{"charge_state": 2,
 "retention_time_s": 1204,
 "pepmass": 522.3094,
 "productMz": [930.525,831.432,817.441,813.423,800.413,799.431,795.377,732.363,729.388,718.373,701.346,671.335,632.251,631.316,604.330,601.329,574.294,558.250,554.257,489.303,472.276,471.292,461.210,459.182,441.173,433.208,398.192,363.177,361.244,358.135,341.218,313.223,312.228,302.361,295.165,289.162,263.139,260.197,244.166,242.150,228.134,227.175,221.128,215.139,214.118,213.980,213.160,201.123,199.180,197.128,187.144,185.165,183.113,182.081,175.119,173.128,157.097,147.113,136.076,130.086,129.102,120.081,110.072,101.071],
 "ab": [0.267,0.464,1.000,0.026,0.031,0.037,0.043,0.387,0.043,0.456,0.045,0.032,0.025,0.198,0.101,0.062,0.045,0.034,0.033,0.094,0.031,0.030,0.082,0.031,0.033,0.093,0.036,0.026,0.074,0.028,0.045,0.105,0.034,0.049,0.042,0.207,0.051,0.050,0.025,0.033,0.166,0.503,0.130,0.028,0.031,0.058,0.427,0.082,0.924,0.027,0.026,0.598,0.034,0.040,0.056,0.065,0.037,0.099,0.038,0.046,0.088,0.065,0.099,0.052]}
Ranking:
- ILVNDQTLK (confidence 99%)
PTMs: none | Monoisotopic mass: 1042.6023 Da | Share of listed intensity explained: 62% | Order not fixed by the main ion series: none
Peak identities: immonium Q at 101.071; y1-H2O at 129.102; y1-NH3 at 130.086; y1 at 147.113; internal LV-CO at 185.165; internal TL-CO at 187.144; internal TL-H2O at 197.128; a2 at 199.180; internal LV at 213.160; internal VN at 214.118; internal TL at 215.139; b2 at 227.175; y2 at 260.197; internal NDQ at 358.135; y3 at 361.244; internal NDQT at 459.182; y4-H2O at 471.292; y4-NH3 at 472.276; y4 at 489.303; y5 at 604.330; y6-NH3 at 701.346; y6 at 718.373; y7-H2O at 799.431; y7-NH3 at 800.413; y7 at 817.441; y8 at 930.525

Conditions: Derived from Legionella pneumophila. The protein sample was treated with trypsin for digestion. Run on Q Exactive, fragmented with HCD.